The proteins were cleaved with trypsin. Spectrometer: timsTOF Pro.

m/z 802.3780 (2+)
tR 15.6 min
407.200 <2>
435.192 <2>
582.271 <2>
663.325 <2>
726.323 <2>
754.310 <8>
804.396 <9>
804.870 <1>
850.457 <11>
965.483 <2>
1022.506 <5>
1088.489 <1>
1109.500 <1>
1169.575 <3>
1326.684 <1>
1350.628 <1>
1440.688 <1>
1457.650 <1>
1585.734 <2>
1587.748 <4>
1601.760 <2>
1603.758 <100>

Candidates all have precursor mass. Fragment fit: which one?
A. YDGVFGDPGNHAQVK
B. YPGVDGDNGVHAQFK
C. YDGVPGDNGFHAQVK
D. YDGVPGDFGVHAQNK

Choice A (YDGVFGDPGNHAQVK). The b and y ion matches total 8 for A, 2 for B, 5 for C and 5 for D.

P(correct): 99%
Fragment matches:
- b4, 435.192
- b7, 754.310
- y8, 850.457
- y9, 965.483
- y10, 1022.506
- y11, 1169.575
- y14, 1440.688
- b14, 1457.650
- precursor, 1603.758